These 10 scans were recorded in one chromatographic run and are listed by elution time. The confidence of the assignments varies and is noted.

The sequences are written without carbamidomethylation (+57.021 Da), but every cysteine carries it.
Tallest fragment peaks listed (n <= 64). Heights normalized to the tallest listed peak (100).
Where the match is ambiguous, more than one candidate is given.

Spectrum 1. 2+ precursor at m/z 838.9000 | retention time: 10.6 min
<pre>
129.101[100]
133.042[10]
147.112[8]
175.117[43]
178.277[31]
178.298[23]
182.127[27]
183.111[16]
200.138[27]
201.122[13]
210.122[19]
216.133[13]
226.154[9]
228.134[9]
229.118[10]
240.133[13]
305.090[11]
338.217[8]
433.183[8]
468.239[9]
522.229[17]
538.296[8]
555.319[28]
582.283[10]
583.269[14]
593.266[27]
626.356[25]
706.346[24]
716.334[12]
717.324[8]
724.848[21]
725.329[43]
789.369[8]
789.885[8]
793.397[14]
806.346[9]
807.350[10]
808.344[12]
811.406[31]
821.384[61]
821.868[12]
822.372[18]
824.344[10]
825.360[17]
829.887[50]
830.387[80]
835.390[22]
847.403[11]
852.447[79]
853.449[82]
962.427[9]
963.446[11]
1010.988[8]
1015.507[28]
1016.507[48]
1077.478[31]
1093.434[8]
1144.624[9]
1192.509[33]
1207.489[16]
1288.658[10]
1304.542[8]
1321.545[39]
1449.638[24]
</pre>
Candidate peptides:
* QVKEDNQEIASMER - 99%
Modified residues: none
Molecular formula: C67H113N21O27S
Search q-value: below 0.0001
Labelled peaks: 175.117 [y1] | 200.138 [a2] | 210.122 [b2-H2O] | 228.134 [b2] | 338.217 [b3-H2O] | 468.239 [b4-NH3] | 522.229 [y4] | 582.283 [b5-H2O] | 583.269 [b5-NH3] | 593.266 [y5] | 706.346 [y6] | 725.329 [y12^2+] | 825.360 [b7-NH3] | 829.887 [precursor-H2O^2+] | 830.387 [precursor-NH3^2+] | 835.390 [y7] | 963.446 [y8] | 1077.478 [y9] | 1192.509 [y10] | 1304.542 [y11-NH3] | 1321.545 [y11] | 1449.638 [y12]

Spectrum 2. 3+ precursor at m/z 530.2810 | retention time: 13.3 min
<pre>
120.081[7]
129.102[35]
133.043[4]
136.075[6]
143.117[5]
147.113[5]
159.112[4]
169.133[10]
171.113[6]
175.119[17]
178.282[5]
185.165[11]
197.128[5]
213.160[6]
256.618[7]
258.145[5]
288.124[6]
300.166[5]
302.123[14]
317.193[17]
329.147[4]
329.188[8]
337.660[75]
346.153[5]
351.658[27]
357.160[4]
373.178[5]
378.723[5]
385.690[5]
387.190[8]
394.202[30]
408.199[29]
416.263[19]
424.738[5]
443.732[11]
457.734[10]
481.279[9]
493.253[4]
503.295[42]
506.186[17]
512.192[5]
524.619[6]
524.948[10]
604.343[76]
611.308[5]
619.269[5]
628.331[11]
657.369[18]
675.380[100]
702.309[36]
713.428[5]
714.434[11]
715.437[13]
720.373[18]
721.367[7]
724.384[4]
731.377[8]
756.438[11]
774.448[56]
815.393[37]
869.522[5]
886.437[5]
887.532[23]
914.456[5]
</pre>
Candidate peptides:
* CGKCPVLVATSVAAR - 99%
Modified residues: only the fixed ones
Molecular formula: C66H117N21O20S2
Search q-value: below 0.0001
Labelled peaks: 133.043 [a1] | 143.117 [int. VA-CO] | 169.133 [int. PV-CO] | 171.113 [int. VA] | 175.119 [y1] | 185.165 [int. VL-CO] | 197.128 [int. PV] | 213.160 [int. VL] | 258.145 [int. SVA] | 300.166 [y3-NH3] | 302.123 [b5^2+] | 317.193 [y3] | 329.188 [y7-H2O^2+] | 346.153 [b3] | 351.658 [b6^2+] | 357.160 [int. CPV] | 378.723 [y8-H2O^2+] | 408.199 [b7^2+] | 416.263 [y4] | 457.734 [b8^2+] | 493.253 [b9^2+] | 503.295 [y5] | 506.186 [b4] | 604.343 [y6] | 657.369 [y7-H2O] | 675.380 [y7] | 702.309 [b6] | 756.438 [y8-H2O] | 774.448 [y8] | 815.393 [b7] | 869.522 [y9-H2O] | 887.532 [y9] | 914.456 [b8]

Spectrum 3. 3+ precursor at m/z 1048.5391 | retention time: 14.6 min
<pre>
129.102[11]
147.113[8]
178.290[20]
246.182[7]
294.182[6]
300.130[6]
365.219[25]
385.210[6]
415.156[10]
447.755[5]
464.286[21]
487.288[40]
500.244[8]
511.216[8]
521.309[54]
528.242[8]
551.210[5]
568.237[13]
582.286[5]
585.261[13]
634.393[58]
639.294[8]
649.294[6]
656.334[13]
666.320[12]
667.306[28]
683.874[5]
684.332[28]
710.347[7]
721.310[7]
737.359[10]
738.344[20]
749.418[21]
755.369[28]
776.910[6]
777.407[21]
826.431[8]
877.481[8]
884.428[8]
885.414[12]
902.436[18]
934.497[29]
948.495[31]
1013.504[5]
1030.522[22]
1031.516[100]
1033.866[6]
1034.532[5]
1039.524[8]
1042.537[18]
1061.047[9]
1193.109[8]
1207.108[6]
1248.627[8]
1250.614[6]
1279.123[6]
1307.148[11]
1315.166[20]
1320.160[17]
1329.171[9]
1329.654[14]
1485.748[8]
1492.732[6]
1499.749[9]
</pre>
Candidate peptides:
* GRKPGAGRNPGTAVSASSPFPQGSFSGTPGSVK - 60%
* anything else - 40%
Labelled peaks: 129.102 [y1-H2O] | 147.113 [y1] | 246.182 [y2] | 447.755 [b9^2+] | 487.288 [y5] | 826.431 [b18^2+] | 877.481 [b9-NH3] | 948.495 [b20^2+] | 1039.524 [y22-H2O^2+] | 1042.537 [precursor-H2O^3+] | 1061.047 [b22^2+] | 1248.627 [y13] | 1320.160 [b28-H2O^2+] | 1329.171 [b28^2+] | 1492.732 [y15]

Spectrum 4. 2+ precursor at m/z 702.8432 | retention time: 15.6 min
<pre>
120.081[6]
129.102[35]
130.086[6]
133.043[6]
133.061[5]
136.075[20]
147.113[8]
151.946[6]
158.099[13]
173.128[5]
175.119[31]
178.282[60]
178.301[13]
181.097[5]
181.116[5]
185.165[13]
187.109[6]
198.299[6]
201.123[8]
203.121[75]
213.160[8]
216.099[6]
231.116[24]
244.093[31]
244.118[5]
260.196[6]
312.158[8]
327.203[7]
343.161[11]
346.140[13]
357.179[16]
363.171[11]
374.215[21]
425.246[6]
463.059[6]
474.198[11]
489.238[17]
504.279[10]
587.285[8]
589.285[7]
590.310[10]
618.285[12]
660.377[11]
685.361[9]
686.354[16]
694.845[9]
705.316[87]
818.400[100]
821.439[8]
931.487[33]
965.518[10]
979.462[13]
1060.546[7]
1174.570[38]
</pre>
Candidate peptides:
* MVDQLISEDQAR - 99%
Modified residues: none
Molecular formula: C57H97N17O22S
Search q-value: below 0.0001
Labelled peaks: 173.128 [int. IS-CO] | 175.119 [y1] | 201.123 [int. IS] | 203.121 [a2] | 216.099 [int. DQ-CO] | 231.116 [b2] | 244.093 [int. DQ] | 343.161 [int. VDQ] | 346.140 [b3] | 357.179 [int. DQL] | 374.215 [y3] | 474.198 [b4] | 489.238 [y4] | 587.285 [b5] | 618.285 [y5] | 705.316 [y6] | 818.400 [y7] | 931.487 [y8] | 1174.570 [y10]

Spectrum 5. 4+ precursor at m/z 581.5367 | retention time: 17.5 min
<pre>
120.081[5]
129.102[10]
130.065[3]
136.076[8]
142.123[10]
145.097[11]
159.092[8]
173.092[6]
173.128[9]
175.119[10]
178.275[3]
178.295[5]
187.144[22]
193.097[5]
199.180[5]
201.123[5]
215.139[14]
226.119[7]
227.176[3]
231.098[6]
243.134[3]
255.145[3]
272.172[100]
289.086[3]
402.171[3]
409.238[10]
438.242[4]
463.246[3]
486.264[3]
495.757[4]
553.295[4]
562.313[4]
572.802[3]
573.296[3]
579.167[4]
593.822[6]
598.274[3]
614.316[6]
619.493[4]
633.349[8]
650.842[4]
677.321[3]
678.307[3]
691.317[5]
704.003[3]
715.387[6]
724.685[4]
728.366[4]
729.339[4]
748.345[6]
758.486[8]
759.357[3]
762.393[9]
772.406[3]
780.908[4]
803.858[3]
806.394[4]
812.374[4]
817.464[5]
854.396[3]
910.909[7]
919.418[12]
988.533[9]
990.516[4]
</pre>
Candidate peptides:
* ITPQWHEKPYEWNQVDPR - 90%
Modified residues: none
Molecular formula: C107H151N29O30
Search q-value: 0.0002
Labelled peaks: 136.076 [immonium Y] | 159.092 [immonium W] | 175.119 [y1] | 187.144 [a2] | 215.139 [b2] | 226.119 [int. PQ] | 255.145 [y2-NH3] | 272.172 [y2] | 486.264 [y4] | 614.316 [y5] | 728.366 [y6] | 806.394 [int. PQWHEK] | 910.909 [b14-NH3^2+] | 919.418 [b14^2+]

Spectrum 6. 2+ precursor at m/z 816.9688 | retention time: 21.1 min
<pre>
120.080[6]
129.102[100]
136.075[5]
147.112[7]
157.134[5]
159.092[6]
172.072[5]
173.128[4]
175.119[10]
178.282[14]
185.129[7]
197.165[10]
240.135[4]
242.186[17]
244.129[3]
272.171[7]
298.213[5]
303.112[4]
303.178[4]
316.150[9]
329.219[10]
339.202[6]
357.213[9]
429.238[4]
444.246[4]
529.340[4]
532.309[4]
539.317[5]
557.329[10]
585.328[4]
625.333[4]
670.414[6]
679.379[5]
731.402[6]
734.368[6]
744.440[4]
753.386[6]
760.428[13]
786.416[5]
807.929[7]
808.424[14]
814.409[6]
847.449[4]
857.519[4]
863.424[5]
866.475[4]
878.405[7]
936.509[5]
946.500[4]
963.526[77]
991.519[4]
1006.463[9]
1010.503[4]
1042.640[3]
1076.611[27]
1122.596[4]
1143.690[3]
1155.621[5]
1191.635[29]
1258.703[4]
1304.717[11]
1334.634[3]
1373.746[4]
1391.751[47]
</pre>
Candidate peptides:
* IKSIDLPIQSSLYR - 99%
Modified residues: none
Molecular formula: C74H125N19O22
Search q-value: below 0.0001
Labelled peaks: 136.075 [immonium Y] | 175.119 [y1] | 242.186 [b2] | 316.150 [int. SID] | 329.219 [b3] | 339.202 [int. PIQ] | 444.246 [int. KSID] | 539.317 [b5-H2O] | 557.329 [b5] | 625.333 [y5] | 670.414 [b6] | 753.386 [y6] | 760.428 [y13^2+] | 866.475 [y7] | 946.500 [y8-NH3] | 963.526 [y8] | 1076.611 [y9] | 1191.635 [y10] | 1304.717 [y11] | 1373.746 [y12-H2O] | 1391.751 [y12]

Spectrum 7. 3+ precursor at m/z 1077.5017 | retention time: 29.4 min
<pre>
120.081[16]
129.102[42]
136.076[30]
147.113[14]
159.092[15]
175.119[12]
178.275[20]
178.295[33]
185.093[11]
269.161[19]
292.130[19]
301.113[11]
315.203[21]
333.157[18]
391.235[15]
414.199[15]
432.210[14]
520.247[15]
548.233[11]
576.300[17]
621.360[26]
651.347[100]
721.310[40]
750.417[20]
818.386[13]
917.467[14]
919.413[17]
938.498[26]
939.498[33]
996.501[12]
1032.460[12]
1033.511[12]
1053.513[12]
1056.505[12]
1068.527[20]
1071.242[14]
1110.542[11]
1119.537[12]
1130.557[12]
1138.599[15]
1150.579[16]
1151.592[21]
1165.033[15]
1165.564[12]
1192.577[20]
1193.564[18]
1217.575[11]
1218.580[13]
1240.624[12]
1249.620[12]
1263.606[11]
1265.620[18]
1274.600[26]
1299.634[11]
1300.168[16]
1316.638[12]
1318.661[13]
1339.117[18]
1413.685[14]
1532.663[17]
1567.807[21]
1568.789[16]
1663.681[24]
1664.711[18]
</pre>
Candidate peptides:
* HYYWAPTYGETYMPSSSAGFALVPVGEHL - 90%
Modified residues: none
Molecular formula: C152H208N34O43S
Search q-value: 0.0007
Labelled peaks: 120.081 [immonium F] | 136.076 [immonium Y] | 159.092 [immonium W] | 269.161 [y2] | 548.233 [int. PTYGE] | 651.347 [y6] | 721.310 [b5] | 750.417 [y7] | 919.413 [b7] | 1339.117 [b24^2+] | 1532.663 [b12] | 1567.807 [y16] | 1663.681 [b13]

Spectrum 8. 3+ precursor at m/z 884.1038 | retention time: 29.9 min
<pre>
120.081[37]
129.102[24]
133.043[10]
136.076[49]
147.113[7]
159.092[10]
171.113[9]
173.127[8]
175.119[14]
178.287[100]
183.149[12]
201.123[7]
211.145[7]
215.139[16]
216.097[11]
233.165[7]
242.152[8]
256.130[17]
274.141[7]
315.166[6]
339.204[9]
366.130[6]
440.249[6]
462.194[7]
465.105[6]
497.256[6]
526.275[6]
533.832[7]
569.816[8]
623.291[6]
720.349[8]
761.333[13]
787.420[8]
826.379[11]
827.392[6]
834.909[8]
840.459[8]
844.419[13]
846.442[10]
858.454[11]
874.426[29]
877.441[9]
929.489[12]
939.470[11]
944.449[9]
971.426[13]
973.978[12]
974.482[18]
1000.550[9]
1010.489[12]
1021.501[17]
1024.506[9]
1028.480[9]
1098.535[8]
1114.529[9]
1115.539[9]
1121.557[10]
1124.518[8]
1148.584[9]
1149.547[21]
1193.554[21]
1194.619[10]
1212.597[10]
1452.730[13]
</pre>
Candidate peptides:
* YTPLQTPYSFPTMLALAEEGQHR - 90%
Modified residues: none
Molecular formula: C120H180N30O36S
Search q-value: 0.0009
Labelled peaks: 120.081 [immonium F] | 136.076 [immonium Y] | 175.119 [y1] | 339.204 [int. PLQ] | 440.249 [int. TPLQ] | 497.256 [y4] | 826.379 [y7] | 834.909 [y15-H2O^2+] | 939.470 [y8] | 973.978 [y17^2+] | 974.482 [y17^2+ 13C] | 1010.489 [y9] | 1024.506 [y18^2+] | 1452.730 [y13]

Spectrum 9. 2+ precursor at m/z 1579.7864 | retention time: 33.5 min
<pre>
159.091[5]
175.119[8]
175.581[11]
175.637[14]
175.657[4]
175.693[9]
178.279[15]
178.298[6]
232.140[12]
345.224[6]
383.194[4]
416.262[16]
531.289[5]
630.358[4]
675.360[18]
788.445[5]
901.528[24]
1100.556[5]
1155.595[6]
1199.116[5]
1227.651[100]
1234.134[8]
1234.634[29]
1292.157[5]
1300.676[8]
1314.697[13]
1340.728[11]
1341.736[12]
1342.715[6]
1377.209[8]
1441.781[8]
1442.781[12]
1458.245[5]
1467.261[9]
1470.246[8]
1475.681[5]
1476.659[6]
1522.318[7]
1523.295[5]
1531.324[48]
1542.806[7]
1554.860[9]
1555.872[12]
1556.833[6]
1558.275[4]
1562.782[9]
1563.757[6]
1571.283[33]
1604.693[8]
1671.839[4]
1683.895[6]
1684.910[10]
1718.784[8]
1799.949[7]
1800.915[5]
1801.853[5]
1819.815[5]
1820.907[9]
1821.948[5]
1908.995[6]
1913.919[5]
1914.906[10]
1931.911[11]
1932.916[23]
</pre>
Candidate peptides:
* GYWGLDASAQTTSHELTIPNDLIGCIIGR - 90%
Modified residues: only the fixed ones
Molecular formula: C138H216N38O45S
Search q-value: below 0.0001
Labelled peaks: 159.091 [immonium W] | 175.119 [y1] | 232.140 [y2] | 345.224 [y3] | 675.360 [y6] | 788.445 [y7] | 901.528 [y8] | 1227.651 [y11] | 1234.134 [y23^2+] | 1340.728 [y12] | 1341.736 [y12 13C] | 1441.781 [y13] | 1442.781 [y13 13C] | 1554.860 [y14] | 1555.872 [y14 13C] | 1604.693 [b15] | 1683.895 [y15] | 1684.910 [y15 13C] | 1931.911 [b18] | 1932.916 [b18 13C]

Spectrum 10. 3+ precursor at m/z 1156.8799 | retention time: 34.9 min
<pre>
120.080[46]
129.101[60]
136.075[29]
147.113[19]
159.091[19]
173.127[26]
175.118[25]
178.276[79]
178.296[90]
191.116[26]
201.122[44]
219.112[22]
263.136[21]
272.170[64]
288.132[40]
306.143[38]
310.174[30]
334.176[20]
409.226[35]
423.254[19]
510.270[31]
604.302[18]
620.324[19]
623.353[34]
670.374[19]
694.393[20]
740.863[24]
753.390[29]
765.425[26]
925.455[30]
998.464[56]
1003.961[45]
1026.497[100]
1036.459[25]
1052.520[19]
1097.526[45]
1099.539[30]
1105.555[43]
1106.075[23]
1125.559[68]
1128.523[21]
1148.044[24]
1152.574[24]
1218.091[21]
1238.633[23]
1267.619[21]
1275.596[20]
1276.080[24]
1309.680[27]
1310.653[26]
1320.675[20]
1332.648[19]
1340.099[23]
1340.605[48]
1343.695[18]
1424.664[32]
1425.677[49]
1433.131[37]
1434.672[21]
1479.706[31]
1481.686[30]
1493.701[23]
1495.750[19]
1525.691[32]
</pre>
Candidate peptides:
* AFSLGQWEDSLEVSSFCSEALVTCAALTHPR - 99%
Modified residues: only the fixed ones
Molecular formula: C151H230N40O50S2
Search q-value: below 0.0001
Labelled peaks: 120.080 [immonium F] | 159.091 [immonium W] | 175.118 [y1] | 191.116 [a2] | 219.112 [b2] | 272.170 [y2] | 288.132 [b3-H2O] | 306.143 [b3] | 409.226 [y3] | 510.270 [y4] | 604.302 [b6] | 623.353 [y5] | 694.393 [y6] | 765.425 [y7] | 925.455 [y8] | 1003.961 [y18^2+] | 1026.497 [y9] | 1125.559 [y10] | 1218.091 [y22^2+] | 1238.633 [y11] | 1275.596 [y23^2+] | 1309.680 [y12] | 1340.099 [y24^2+] | 1340.605 [y24^2+ 13C] | 1424.664 [y25-NH3^2+] | 1433.131 [y25^2+] | 1525.691 [y27^2+]

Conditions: Source organism: Mus musculus. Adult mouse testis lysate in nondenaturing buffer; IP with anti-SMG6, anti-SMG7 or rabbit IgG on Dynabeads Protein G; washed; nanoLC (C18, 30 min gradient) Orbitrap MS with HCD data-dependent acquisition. The sample: material: chromatoid body from testis; genotype: control (Smg6 floxed, Ngn3-Cre negative); extract: DDX4 immunoprecipitation (chromatoid body isolation). Digestion protease: trypsin. The instrument was LTQ Orbitrap Elite, and the fragmentation method was HCD.